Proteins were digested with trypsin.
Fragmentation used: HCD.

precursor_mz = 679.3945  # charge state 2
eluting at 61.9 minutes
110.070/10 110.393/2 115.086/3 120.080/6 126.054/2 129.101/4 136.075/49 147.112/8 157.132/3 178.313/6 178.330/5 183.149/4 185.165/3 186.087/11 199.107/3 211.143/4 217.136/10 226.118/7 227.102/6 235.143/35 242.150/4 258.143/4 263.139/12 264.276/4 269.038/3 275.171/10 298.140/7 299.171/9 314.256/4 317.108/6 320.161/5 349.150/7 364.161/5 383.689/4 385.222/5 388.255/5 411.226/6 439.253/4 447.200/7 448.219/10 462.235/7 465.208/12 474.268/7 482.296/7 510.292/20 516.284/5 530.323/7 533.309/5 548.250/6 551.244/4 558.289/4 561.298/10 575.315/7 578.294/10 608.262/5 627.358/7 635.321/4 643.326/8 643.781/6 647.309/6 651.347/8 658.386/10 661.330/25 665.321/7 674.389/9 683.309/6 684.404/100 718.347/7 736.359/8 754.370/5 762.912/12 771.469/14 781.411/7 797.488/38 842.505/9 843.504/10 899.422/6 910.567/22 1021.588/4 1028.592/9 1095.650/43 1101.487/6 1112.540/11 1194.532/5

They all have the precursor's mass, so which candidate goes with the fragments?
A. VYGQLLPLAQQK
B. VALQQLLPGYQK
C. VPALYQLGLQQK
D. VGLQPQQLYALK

The answer is A, VYGQLLPLAQQK.

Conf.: high, 99%
Peak annotations:
129.101,y1-H2O
136.075,Imm-Y
147.112,y1
183.149,int LP-CO
186.087,int GQ
211.143,int LP
235.143,a2
242.150,int QL
258.143,y2-NH3
263.139,b2
275.171,y2
299.171,int GQL
320.161,b3
349.150,int YGQ
385.222,y3-H2O
448.219,b4
462.235,int YGQL
474.268,y4
533.309,a5
561.298,b5
674.389,b6
684.404,y6
797.488,y7
910.567,y8
1095.650,y10
Probable co-eluting peptide: APEIVPSSPQGQALQAAIQK (3+), giving b3 298.140, y3 388.255, b4 411.226, b5 510.292, y6 658.386, y7 771.469, b8 781.411, y8 842.505